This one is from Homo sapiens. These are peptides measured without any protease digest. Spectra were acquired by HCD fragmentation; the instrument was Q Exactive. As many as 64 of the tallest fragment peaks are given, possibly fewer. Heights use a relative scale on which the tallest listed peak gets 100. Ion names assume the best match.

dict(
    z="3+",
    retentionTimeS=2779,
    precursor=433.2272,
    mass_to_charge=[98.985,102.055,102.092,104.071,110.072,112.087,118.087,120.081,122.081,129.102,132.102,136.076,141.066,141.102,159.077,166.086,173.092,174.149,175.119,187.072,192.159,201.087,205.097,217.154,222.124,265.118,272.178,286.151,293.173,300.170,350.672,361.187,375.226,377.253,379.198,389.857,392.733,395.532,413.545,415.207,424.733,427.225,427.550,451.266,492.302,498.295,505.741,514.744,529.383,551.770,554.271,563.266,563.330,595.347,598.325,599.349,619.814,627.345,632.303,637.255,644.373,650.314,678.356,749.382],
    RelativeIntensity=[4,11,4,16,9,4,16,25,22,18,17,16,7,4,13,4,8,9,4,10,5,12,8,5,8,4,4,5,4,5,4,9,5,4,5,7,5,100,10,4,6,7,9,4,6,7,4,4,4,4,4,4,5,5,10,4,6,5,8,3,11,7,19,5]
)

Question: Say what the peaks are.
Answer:
mz,ion
132.102,y1 +L
451.266,y3 +YR
286.151,b2 +RE
350.672,b5^2 +REE
505.741,b7^2 +FY
554.271,b4-NH3
427.225,precursor-H2O^3
427.550,precursor-NH3^3
102.055,imm. E
112.087,imm. R-NH3
120.081,imm. F
136.076,imm. Y

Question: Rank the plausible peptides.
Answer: REREEFYRL, probability 99%
Apparently also in the isolation window: AEAPPPSVV/2 at m/z 433.73, with y1 118.087, b2 201.087, y2 217.154, y5 498.295, y6 595.347, b7 650.314, b8 749.382